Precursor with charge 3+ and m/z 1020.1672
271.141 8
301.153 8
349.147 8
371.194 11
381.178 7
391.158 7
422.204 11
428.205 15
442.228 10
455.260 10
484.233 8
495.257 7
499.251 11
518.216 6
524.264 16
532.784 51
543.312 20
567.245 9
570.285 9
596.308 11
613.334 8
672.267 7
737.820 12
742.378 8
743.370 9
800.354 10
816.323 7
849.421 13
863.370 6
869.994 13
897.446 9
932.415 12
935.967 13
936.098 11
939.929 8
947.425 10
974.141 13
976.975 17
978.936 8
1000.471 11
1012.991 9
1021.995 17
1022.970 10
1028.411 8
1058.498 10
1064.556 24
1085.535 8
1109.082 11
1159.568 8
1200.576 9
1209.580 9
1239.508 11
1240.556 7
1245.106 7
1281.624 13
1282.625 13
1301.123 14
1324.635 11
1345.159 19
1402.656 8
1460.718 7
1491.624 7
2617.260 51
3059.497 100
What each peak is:
| m/z | ion |
|---|---|
| 532.784 | y(10)^2 |
| 2617.260 | y(25) |
| 1064.556 | y(10) |
| 524.264 | y(10)-NH3^2 |
| 371.194 | b(4) |
| 499.251 | b(6) |
| 442.228 | b(5) |
| 1200.576 | y(22)-H2O^2 |
| 1209.580 | y(22)^2 |
| 570.285 | b(7) |
| 301.153 | internal GAAT |
| 742.378 | b(9) |
| 271.141 | internal AGAA |
| 1085.535 | y(20)^2 |
| 1245.106 | y(23)^2 |
Rank 1: AALDAGAATFMNSFNDINGIPATGNAHLQR, 0.90
Share of listed intensity explained: 28% | Backbone bonds with an ion: 8 of 29 | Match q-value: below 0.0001 | Source protein: Periplasmic beta-glucosidase (SAMN05444388_101366, A0A1M5GDM2) | Position in protein: 235-264 | Residues whose order the peaks leave open: A1-D4, M11-I20, P21-R30

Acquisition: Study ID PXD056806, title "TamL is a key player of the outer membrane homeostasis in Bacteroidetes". Organism: Flavobacterium johnsoniae. Recorded for this sample: medium: CYE medium. Protein cleavage by trypsin. The instrument used was timsTOF Pro.